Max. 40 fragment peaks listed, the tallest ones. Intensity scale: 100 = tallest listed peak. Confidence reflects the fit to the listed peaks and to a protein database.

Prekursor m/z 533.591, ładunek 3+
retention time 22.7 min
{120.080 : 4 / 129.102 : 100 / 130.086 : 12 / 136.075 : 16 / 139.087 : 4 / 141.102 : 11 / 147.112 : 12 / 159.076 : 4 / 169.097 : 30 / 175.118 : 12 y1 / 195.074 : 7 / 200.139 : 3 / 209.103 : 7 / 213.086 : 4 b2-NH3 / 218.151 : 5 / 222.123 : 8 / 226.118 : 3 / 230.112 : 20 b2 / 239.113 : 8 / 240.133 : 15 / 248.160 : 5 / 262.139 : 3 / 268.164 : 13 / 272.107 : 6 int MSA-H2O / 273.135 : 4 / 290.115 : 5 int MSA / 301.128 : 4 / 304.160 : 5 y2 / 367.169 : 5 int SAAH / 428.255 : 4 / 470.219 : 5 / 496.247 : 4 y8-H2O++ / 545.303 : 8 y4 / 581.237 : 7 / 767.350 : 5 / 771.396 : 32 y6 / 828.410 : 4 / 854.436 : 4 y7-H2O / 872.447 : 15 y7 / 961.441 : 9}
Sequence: TQMSAAHTPEQIER
Reliability: 0.90
Modified residues: none | Formula: C65H107N21O24S | Matched intensity: 27% | Bond coverage: 6 of 13 | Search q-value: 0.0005 | Source protein: 2-amino-3-ketobutyrate coenzyme A ligase (kbl, B4F133) | Location: 370-383 | Organism: Proteus mirabilis | Measured neutral mass: 1597.751 Da

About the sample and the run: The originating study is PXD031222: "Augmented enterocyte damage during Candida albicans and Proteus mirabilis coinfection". Species in the dataset: Candida albicans and Proteus mirabilis HI4320. Protease: trypsin. Note that the instrument was Q Exactive HF.